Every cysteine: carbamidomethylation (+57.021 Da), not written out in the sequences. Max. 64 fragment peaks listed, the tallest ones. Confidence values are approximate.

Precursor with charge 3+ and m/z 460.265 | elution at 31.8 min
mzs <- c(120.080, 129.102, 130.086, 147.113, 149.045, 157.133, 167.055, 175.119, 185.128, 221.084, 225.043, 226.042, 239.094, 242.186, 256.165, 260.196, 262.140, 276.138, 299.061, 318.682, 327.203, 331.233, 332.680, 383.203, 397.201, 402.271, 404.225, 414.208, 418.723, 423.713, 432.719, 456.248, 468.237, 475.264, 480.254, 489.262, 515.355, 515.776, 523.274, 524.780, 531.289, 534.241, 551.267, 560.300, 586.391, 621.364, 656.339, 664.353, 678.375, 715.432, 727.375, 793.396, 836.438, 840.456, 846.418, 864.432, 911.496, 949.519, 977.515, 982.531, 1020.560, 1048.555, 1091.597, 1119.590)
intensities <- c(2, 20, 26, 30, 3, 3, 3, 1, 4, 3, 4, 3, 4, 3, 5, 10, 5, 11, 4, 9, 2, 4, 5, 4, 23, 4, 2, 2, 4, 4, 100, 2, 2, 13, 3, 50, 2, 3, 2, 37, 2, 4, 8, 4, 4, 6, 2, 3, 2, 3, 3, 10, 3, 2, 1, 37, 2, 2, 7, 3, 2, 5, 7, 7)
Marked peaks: 147.11: y1 +K | 260.20: y2 +L | 331.23: y3 +A | 402.27: y4 +A | 515.36: y5 +L | 586.39: y6 +A | 715.43: y7 +E | 621.36: y12++ | 551.27: b5 | 276.14: b5++ | 664.35: b6 +I | 332.68: b6++ | 793.40: b7 +E | 397.20: b7++ | 864.43: b8 +A | 432.72: b8++ | 977.52: b9 +L | 489.26: b9++ | 1048.56: b10 +A | 524.78: b10++ | 1119.59: b11 +A | 560.30: b11++ | 129.10: y1-H2O | 130.09: y1-NH3 | 242.19: y2-H2O | 534.24: b5-NH3 | 846.42: b8-H2O | 423.71: b8-H2O++ | 480.25: b9-H2O++ | 515.78: b10-H2O++ | 523.27: a5 | 836.44: a8 | 949.52: a9 | 1020.56: a10 | 1091.60: a11 | 157.13: internal-AL-CO | 185.13: internal-AL | 256.17: internal-ALA | 327.20: internal-ALAA | 414.21: internal-GRAE
Candidate: HGRAEIEALAALK
Est. probability: 0.99
Close rivals: n/a
Mods: none
Molecular formula: C60H103N19O18
Share of listed intensity explained: 85%
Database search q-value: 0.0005
From protein: Kinesin-like protein KIF1C (KIF1C, O43896)
Residues: 766-778
Organism: Homo sapiens

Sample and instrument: The protease used was trypsin. Instrument | Orbitrap Fusion.